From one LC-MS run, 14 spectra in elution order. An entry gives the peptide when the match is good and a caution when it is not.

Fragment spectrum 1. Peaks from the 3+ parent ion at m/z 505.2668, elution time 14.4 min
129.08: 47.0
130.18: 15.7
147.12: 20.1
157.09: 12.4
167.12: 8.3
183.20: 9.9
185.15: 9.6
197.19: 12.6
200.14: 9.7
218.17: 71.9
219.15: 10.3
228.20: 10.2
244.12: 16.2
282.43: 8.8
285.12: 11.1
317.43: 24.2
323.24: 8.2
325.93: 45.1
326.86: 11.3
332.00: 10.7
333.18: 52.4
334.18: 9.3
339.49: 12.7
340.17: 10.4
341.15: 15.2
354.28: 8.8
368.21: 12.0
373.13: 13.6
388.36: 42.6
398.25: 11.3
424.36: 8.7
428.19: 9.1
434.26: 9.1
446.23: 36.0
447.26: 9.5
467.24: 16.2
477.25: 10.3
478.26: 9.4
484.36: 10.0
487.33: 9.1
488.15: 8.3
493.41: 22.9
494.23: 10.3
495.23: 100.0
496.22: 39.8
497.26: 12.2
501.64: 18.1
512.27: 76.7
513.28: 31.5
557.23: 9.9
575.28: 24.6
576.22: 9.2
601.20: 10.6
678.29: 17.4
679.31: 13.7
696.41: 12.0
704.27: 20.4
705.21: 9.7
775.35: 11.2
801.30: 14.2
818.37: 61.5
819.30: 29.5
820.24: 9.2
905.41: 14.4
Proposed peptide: KVLGNPSNEELN[Deamidated]AK, near certain
Modifications: deamidation on N12
Protein: Myosin light chain 1/3, skeletal muscle isoform (MYL1, P05976)
Fragment ions:
- 495.23: b5-NH3
- 512.27: b5
- 218.17: y2
- 818.37: y7
- 333.18: y3
- 129.08: y1-H2O
- 496.22: b5-NH3 M+1
- 446.23: y4
- 513.28: b5 M+1
- 819.30: y7 M+1
- 575.28: y5
- 704.27: y6
- 147.12: y1
- 501.64: y9++
- 341.15: b3
- 905.41: y8
- 696.41: b7
- 398.25: b4
- 228.20: b2
- 557.23: y5-H2O
- 705.21: y6 M+1
- 200.14: a2 or y2-H2O
- 447.26: y4 M+1
- 576.22: y5 M+1
- 428.19: y4-H2O
- 167.12: y3++
- 323.24: b3-H2O

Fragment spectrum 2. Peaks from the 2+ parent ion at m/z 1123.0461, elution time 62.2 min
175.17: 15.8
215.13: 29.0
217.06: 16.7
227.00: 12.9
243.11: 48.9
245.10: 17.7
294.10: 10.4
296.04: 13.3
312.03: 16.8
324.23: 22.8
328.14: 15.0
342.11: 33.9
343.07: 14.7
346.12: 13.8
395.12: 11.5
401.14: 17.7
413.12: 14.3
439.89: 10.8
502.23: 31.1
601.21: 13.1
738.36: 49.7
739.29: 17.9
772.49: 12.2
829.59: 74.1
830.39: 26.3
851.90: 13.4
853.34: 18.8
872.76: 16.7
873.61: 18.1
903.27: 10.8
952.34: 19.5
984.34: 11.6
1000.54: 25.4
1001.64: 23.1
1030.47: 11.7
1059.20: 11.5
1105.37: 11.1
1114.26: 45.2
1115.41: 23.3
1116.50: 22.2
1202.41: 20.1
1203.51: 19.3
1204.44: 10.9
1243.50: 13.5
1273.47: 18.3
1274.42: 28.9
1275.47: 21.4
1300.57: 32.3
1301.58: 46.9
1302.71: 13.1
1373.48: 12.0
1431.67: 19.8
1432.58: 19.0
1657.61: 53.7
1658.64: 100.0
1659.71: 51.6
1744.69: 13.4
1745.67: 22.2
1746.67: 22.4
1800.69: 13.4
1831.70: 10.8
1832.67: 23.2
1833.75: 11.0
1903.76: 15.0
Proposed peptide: ELVASSPEMGQ[Deamidated]DFDHVTLLR, likely; else ELVASSPEMGQDFDHVTLLR as its M+1 isotope, long shot
Deamidation and a 13C precursor both add about 1 Da.
Fragment ions, taking the likeliest candidate:
- 1658.64: y14
- 829.59: y14++
- 1659.71: y14 M+1
- 738.36: y6
- 243.11: b2
- 1301.58: y11
- 1114.26: parent-H2O++
- 342.11: b3
- 502.23: y4
- 215.13: a2
- 1000.54: y8
- 1832.67: y16
- 324.23: b3-H2O
- 1746.67: y15 M+1
- 1745.67: y15
- 952.34: y17++
- 853.34: y7
- 873.61: y15++
- 739.29: y6 M+1
- 401.14: y3
- 175.17: y1
- 1903.76: y17
- 413.12: b4
- 601.21: y5
- 1302.71: y11 M+1
- 772.49: y13-H2O++
- 395.12: b4-H2O
- 1833.75: y16 M+1

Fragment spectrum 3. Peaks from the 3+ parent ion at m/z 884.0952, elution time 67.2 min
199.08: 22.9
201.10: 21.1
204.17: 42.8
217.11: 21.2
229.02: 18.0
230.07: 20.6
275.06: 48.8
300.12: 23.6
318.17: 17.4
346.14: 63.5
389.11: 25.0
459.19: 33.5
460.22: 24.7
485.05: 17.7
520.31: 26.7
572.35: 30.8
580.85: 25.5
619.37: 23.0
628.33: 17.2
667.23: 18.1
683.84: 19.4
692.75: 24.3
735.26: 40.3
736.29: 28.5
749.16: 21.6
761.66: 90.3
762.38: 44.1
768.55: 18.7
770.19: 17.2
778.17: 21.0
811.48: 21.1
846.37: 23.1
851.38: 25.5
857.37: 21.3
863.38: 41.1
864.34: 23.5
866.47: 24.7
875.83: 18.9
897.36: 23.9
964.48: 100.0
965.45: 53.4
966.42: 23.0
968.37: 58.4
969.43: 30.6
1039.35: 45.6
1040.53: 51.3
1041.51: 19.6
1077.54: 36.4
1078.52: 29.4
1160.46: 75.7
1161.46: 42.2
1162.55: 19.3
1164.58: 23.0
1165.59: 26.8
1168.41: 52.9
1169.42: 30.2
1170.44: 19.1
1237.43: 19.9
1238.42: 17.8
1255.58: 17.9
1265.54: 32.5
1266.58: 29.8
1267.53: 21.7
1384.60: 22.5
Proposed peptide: LDEAHTTEAAESETSLTQ[Deamidated]YLLAAGK, toss-up; else LDEAHTTEAAESETSLTQYLLAAGK as its M+1 isotope, long shot
Deamidation and a 13C precursor both add about 1 Da.
Protein: Isoform 6 of Titin (TTN, Q8WZ42-6)
Fragment ions, taking the likeliest candidate:
- 346.14: y4
- 968.37: b9
- 965.45: y9
- 1168.41: b11
- 275.06: y3
- 1039.35: b10
- 204.17: y2
- 735.26: y7
- 459.19: y5
- 572.35: y6
- 969.43: b9 M+1
- 1169.42: b11 M+1
- 1078.52: y10
- 1165.59: y11
- 520.31: b10++
- 692.75: b13++
- 897.36: b8
- 846.37: y8-H2O or y24+++
- 619.37: b12-H2O++
- 966.42: y9 M+1
- 1384.60: b13
- 201.10: a2
- 230.07: y5++
- 1237.43: b12-H2O
- 683.84: b13-H2O++
- 667.23: b6
- 229.02: b2
- 1255.58: b12
- 1238.42: b12-H2O M+1
- 628.33: b12++

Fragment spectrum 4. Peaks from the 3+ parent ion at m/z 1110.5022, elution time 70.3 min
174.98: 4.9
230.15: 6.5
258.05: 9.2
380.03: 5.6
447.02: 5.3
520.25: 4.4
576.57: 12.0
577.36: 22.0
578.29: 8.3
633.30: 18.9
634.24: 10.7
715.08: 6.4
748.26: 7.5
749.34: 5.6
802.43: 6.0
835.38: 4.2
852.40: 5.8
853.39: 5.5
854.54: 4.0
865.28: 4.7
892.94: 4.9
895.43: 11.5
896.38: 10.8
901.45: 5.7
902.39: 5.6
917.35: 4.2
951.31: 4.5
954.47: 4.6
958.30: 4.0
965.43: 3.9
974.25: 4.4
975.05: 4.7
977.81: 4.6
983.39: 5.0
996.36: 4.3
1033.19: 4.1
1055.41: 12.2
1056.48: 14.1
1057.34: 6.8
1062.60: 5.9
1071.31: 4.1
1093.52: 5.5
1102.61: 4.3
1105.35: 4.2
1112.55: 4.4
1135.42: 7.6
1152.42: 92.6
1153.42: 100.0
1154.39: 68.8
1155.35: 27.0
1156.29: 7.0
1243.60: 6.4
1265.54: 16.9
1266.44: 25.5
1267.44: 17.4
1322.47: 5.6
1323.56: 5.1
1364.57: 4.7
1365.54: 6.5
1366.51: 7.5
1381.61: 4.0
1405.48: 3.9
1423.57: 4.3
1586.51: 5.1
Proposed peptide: GMQELGVHPDQ[Deamidated]ETYTDYVIPC[Carbamidomethyl]FDSVNSAR, toss-up; else GMQELGVHPDQETYTDYVIPC[Carbamidomethyl]FDSVNSAR as its M+1 isotope, long shot; else GMQ[Deamidated]ELGVHPDQETYTDYVIPC[Carbamidomethyl]FDSVNSAR, long shot
Protein: Leucine-rich PPR motif-containing protein, mitochondrial (LRPPRC, P42704)
Fragment ions, taking the likeliest candidate:
- 1152.42: y10
- 633.30: y6
- 1265.54: y11
- 1055.41: y9
- 576.57: y10++
- 895.43: y8
- 1135.42: y10-NH3
- 748.26: y7
- 852.40: b8
- 1322.47: b12
- 1586.51: b14
- 1323.56: b12 M+1
- 983.39: b17++
- 174.98: y1
- 892.94: b16-H2O++
- 1364.57: y12
- 1423.57: b13
- 1405.48: b13-H2O

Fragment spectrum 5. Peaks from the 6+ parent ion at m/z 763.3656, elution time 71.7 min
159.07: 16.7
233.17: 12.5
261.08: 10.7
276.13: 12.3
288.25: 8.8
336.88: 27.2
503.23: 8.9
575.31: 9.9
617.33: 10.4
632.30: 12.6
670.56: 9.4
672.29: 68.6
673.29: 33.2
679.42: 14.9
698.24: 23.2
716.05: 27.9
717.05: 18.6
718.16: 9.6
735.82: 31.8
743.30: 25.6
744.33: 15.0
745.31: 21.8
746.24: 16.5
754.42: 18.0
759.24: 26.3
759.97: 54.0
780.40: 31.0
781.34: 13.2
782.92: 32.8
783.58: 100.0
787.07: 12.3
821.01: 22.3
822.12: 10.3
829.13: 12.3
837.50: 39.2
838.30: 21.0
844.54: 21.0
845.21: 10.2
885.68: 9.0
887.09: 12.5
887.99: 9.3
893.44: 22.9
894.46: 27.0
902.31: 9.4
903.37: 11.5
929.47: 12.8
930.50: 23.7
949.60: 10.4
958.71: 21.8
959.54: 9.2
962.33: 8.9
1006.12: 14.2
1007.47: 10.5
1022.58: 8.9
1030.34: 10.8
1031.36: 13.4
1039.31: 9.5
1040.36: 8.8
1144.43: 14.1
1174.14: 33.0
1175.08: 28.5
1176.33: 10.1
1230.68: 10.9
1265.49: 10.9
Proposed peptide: KHEAFESDLAAHQDRVEQIAAIAQELN[Deamidated]ELDYHDAVNVNDR, toss-up; else KHEAFESDLAAHQDRVEQIAAIAQ[Deamidated]ELNELDYHDAVNVNDR, long shot; else KHEAFESDLAAHQDRVEQIAAIAQELNELDYHDAVNVNDR as its M+1 isotope, long shot
Fragment ions, taking the likeliest candidate:
- 1174.14: b21++
- 780.40: y13++
- 894.46: y15++
- 821.01: b22+++
- 1230.68: b22++
- 617.33: y5
- 902.31: y8
- 503.23: y4

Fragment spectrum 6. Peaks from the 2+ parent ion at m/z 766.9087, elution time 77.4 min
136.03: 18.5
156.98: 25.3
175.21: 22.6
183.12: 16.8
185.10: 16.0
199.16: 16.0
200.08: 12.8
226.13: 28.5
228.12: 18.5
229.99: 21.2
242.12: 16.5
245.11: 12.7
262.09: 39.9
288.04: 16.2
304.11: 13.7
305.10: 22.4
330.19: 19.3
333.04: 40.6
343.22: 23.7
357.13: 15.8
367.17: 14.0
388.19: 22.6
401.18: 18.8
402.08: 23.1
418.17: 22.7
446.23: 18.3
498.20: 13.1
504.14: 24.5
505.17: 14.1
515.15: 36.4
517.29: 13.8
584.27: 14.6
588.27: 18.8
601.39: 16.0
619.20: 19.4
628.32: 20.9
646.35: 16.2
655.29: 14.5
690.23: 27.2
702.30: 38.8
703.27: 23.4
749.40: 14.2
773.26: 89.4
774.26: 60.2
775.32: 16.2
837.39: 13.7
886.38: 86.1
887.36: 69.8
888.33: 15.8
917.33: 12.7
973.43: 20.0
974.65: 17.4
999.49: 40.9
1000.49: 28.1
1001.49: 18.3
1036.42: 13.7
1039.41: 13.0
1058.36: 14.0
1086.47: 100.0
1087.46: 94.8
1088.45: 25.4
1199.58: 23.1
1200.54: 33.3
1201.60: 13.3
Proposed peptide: GGFALSLLAN[Deamidated]AEAAAR, likely; else GGFALSLLANAEAAAR as its M+1 isotope, long shot
Deamidation and a 13C precursor both add about 1 Da.
Protein: Junctophilin-2 (JPH2, Q9BR39)
Fragment ions, taking the likeliest candidate:
- 1087.46: y11
- 887.36: y9
- 774.26: y8
- 333.04: b4
- 262.09: b3
- 515.15: b6-H2O
- 1200.54: y12
- 1000.49: y10
- 1088.45: y11 M+1
- 156.98: y1-H2O
- 703.27: y7
- 1199.58: b13-NH3
- 418.17: a5
- 388.19: y4
- 305.10: a4
- 628.32: b7-H2O
- 588.27: y6
- 228.12: y2-H2O
- 446.23: b5
- 1001.49: y10 M+1
- 646.35: b7
- 775.32: y8 M+1
- 888.33: y9 M+1
- 517.29: y5
- 1201.60: y12 M+1

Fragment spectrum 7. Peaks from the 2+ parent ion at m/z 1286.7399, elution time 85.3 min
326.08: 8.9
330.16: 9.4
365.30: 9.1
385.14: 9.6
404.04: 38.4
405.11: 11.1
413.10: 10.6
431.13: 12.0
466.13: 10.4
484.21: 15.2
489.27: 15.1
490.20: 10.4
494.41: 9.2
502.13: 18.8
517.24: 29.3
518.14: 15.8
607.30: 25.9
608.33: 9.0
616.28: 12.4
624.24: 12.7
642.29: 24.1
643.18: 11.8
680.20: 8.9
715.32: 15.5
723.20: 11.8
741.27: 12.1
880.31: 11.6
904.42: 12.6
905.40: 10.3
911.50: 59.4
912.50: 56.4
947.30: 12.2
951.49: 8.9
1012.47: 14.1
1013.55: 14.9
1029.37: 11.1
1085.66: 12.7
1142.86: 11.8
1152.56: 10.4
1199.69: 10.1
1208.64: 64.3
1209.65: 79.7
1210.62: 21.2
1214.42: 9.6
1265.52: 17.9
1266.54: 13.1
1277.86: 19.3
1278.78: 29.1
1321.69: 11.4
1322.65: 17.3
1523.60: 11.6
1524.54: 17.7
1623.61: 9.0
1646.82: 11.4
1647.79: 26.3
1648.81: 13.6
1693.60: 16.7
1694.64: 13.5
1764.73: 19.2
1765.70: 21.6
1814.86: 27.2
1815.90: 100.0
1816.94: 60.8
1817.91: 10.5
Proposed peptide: VTETARVPAPVEIPVTPPTLVSGLK as its M+1 isotope, likely
Fragment ions:
- 1208.64: y12
- 911.50: y9
- 404.04: y4
- 1814.86: y18
- 502.13: b5
- 484.21: b5-H2O
- 1012.47: y10
- 616.28: y6
- 431.13: b4
- 1321.69: y13
- 1646.82: y16
- 405.11: y4 M+1
- 413.10: b4-H2O
- 330.16: b3

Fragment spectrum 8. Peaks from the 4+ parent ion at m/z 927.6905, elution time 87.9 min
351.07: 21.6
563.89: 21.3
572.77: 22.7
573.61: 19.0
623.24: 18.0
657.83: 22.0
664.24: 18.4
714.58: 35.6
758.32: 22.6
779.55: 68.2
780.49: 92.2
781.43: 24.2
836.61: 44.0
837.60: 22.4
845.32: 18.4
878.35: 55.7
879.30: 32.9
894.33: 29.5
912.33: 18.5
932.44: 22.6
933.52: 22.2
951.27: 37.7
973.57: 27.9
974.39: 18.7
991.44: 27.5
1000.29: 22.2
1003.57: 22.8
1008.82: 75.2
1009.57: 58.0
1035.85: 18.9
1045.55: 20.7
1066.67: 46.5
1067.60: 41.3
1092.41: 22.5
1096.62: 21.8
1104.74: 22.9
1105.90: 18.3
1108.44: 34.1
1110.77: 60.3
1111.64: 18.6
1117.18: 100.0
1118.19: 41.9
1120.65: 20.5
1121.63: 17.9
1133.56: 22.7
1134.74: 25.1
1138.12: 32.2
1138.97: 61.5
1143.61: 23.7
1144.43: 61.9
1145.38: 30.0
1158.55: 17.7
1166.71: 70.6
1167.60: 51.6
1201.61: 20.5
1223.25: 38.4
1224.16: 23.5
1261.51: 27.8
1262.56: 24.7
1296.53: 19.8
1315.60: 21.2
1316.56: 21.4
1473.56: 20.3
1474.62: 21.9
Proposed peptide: EPGLEDLGTYSVIVTDADEDISASHTLTEEELEK as its M+2 isotope, very likely
Modifications: none
Protein: Myomesin-3 (MYOM3, Q5VTT5)
Fragment ions:
- 1117.18: y20++ or b21++
- 1008.82: y18++
- 1166.71: y21++
- 1066.67: y19++
- 1223.25: y22++
- 894.33: b9-H2O
- 973.57: y17++
- 1261.51: b12
- 1262.56: b12 M+1
- 758.32: y6-H2O
- 932.44: y25+++
- 1316.56: y24++
- 1315.60: y11
- 1473.56: y13 or b14
- 912.33: b9
- 623.24: b6-H2O

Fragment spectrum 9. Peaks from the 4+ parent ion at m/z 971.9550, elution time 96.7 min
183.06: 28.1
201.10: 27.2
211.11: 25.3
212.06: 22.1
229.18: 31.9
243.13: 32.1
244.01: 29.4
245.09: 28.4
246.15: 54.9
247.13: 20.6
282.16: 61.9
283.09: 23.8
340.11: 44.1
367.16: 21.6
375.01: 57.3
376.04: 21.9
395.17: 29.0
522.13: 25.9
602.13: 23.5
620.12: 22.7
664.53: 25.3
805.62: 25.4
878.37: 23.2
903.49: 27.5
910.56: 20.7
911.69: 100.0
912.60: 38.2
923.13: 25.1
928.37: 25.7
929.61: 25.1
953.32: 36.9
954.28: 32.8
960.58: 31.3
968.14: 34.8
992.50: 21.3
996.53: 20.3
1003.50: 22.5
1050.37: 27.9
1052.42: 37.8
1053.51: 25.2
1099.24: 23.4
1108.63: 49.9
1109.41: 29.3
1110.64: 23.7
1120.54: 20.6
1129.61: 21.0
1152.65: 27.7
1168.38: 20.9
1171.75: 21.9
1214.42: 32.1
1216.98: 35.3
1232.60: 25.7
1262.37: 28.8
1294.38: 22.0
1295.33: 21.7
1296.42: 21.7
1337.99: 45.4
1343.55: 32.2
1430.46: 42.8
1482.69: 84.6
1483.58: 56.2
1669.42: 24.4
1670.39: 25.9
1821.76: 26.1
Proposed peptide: not identified

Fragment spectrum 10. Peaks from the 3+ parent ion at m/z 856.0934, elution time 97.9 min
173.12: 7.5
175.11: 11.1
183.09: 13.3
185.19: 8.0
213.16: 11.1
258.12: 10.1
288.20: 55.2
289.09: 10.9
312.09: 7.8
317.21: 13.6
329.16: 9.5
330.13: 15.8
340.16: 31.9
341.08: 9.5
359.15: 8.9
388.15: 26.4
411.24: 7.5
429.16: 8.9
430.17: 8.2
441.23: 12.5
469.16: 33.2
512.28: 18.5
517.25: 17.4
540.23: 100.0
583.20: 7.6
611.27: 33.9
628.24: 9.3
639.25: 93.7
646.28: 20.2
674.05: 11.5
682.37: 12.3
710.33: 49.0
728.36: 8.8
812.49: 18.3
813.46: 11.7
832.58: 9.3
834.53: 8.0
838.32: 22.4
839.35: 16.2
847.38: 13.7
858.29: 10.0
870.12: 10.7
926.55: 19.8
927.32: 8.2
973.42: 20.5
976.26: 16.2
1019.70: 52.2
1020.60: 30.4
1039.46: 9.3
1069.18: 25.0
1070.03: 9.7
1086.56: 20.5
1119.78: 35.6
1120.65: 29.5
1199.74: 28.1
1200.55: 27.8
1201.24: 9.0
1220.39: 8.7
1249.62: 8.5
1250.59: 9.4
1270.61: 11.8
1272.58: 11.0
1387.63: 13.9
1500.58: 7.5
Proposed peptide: APC[Carbamidomethyl]TVSVLDTPGPPINFVFEDIR with a sodium ion in place of a proton (+21.982 Da); the site is not settled, very likely
Protein: Titin (TTN, Q8WZ42)
Fragment ions:
- 288.20: y2
- 1019.70: y18++
- 1119.78: y20++
- 611.27: b12++
- 340.16: y5++
- 1199.74: y21++
- 1069.18: y19++
- 926.55: y16++
- 812.49: b16-H2O++
- 976.26: y17++
- 674.05: y11++
- 175.11: y1
- 870.12: y15++
- 329.16: b3
- 1039.46: y8
- 1220.39: b12
- 1249.62: y10
- 312.09: b3-NH3
- 1500.58: y13

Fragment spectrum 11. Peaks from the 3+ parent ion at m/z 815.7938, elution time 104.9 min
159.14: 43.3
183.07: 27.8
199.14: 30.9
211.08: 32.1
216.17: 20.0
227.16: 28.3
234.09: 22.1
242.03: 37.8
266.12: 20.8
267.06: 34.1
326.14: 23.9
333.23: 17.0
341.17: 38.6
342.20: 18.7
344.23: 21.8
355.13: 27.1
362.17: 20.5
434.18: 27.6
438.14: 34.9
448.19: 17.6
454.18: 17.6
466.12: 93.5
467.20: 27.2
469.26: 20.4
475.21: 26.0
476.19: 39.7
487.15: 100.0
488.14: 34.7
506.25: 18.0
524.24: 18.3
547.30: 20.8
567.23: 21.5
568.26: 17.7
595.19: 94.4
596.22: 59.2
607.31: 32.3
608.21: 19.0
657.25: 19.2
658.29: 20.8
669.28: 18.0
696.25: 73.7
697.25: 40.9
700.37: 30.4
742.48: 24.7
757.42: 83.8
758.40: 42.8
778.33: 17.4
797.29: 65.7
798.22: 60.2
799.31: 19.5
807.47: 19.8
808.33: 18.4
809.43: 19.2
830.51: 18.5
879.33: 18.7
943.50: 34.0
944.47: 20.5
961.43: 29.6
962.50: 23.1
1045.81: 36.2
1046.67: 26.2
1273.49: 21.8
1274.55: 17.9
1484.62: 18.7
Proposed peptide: LLQPPAPIMPLDTNWPLLTVSK as its M+1 isotope, very likely
Modifications: none
Protein: Coatomer subunit alpha (COPA, P53621)
Fragment ions:
- 757.42: y7
- 159.14: immonium W
- 758.40: y7 M+1
- 1045.81: y19++
- 943.50: y8
- 199.14: a2
- 700.37: b7-NH3
- 961.43: b9
- 227.16: b2
- 434.18: y4
- 355.13: b3
- 742.48: y13++ or b14-H2O++
- 962.50: b9 M+1
- 234.09: y2
- 1273.49: y11
- 547.30: y5
- 944.47: y8 M+1
- 216.17: y2-H2O
- 809.43: parent-H2O+++
- 830.51: b8
- 1274.55: y11 M+1
- 333.23: y3

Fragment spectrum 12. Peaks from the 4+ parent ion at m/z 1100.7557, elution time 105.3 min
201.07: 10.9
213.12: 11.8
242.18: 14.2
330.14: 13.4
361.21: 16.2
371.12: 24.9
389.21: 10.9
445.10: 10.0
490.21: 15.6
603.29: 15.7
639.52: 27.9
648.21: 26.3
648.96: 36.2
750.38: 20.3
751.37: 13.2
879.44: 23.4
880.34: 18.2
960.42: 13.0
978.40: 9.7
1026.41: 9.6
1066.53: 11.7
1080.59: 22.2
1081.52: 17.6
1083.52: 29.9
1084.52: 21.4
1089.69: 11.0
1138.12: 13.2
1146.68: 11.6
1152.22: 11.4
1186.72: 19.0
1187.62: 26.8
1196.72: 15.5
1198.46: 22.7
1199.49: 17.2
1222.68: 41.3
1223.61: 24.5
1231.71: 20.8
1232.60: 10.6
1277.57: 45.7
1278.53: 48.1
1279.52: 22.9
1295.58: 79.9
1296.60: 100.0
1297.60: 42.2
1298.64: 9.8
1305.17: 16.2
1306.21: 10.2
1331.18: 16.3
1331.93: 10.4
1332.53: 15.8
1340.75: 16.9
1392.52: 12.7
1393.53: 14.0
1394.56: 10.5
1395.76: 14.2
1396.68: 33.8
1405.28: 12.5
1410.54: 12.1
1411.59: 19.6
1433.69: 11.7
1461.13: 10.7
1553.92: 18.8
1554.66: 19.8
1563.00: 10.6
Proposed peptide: LKPESMYETWEDD[Dehydrated]MDGIHIVAFAEEADPDGFEFLETLK, long shot; else LKPESMYETWED[Dehydrated]DMDGIHIVAFAEEADPDGFEFLETLK, long shot; else LKPESMYETWEDDMD[Dehydrated]GIHIVAFAEEADPDGFEFLETLK, long shot
These differ only in where the modification sits.
Fragment ions, taking the likeliest candidate:
- 1295.58: y11
- 1278.53: y11-NH3
- 1277.57: y11-H2O
- 1083.52: y9
- 879.44: y7
- 1279.52: y11-NH3 M+1
- 1198.46: y10
- 1080.59: b18++
- 1084.52: y9 M+1
- 750.38: y6
- 1186.72: b20++
- 1199.49: y10 M+1
- 1331.18: b23++
- 361.21: y3
- 1332.53: y24++
- 603.29: y5
- 490.21: y4
- 242.18: b2
- 1395.76: b24++
- 960.42: b8-H2O
- 1410.54: y12
- 1066.53: y9-NH3
- 978.40: b8
- 1026.41: y8

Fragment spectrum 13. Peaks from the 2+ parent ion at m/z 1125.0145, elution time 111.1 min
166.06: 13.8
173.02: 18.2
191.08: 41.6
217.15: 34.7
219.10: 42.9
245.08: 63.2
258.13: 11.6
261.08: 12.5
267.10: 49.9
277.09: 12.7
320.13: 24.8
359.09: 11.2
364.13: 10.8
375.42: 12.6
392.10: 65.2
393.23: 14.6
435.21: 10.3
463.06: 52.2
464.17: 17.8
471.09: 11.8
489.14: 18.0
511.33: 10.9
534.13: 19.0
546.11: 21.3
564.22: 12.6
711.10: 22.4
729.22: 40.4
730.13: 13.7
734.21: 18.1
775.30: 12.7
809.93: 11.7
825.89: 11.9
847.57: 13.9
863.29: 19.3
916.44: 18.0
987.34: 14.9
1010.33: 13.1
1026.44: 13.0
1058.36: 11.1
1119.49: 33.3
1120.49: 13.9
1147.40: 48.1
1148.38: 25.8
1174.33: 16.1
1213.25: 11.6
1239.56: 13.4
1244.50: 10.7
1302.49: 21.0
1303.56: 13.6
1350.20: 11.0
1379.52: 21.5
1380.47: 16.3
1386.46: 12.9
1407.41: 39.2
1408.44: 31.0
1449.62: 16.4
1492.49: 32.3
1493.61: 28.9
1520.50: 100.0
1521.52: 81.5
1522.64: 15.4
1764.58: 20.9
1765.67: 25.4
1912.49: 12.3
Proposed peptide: AFEDAAEEFHPYIPFFATF, near certain
Modifications: none
Protein: Calsequestrin-1 (CASQ1, P31415)
Peptide ends: one end was not made by the enzyme
Fragment ions:
- 1520.50: b13
- 1521.52: b13 M+1
- 463.06: b4
- 267.10: y2
- 1147.40: b10
- 219.10: b2
- 191.08: a2
- 729.22: y6
- 1407.41: b12
- 1408.44: b12 M+1
- 1148.38: b10 M+1
- 1765.67: b15 M+1
- 320.13: a3 or y3-H2O
- 711.10: y6-H2O
- 1379.52: a12
- 1764.58: b15
- 863.29: b8
- 534.13: b5
- 734.21: b7
- 464.17: b4 M+1
- 987.34: y8-H2O
- 166.06: y1
- 730.13: y6 M+1
- 1239.56: y10
- 1010.33: b9
- 1386.46: y11
- 1244.50: b11
- 435.21: a4

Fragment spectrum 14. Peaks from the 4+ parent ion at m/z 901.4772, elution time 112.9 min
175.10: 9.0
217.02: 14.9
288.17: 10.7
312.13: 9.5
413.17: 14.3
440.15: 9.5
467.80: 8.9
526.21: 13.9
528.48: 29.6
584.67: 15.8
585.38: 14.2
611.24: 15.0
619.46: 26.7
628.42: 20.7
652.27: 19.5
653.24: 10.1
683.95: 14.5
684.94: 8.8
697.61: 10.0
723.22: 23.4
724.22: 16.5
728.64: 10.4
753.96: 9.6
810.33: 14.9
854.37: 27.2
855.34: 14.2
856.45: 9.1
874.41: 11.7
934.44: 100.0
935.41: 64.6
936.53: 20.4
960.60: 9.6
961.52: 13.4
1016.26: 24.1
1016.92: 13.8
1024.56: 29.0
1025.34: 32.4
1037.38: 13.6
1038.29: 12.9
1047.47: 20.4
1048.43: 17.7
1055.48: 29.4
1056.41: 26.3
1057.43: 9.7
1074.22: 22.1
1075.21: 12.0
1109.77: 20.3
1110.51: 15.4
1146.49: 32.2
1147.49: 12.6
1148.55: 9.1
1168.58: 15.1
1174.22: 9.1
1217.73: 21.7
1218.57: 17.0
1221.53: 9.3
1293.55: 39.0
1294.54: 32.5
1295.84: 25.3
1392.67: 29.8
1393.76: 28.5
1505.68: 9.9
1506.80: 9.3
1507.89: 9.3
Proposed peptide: LPENVVAMSNLSEAVQDADLLVFVIPHQFIHR as its M+1 isotope, likely
Fragment ions:
- 934.44: y7
- 935.41: y7 M+1
- 1293.55: y10
- 1294.54: y10 M+1
- 1146.49: y9
- 1392.67: y11
- 1055.48: b10
- 1024.56: y17++
- 1393.76: y11 M+1
- 854.37: b8
- 723.22: b7
- 1074.22: y18++
- 1217.73: y21++
- 1047.47: y8
- 1109.77: y19++
- 652.27: b6
- 1168.58: b11
- 855.34: b8 M+1
- 1037.38: b10-H2O
- 1147.49: y9 M+1
- 653.24: b6 M+1
- 1505.68: y12
- 960.60: y16++ or y25+++
- 312.13: y2
- 1506.80: y12 M+1
- 1174.22: y20++
- 175.10: y1
- 467.80: y7++

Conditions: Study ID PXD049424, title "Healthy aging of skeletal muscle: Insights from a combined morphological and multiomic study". Material from Homo sapiens was analysed. Sample details: material: skeletal muscle biopsy; clinical group: healthy (no neuromuscular disorder); extract: whole tissue protein lysate, tryptic digest. The proteins were cleaved with trypsin. Fragmentation: HCD; instrument: Orbitrap Fusion Lumos. Fragments were measured at unit resolution, so match them within 0.5 m/z.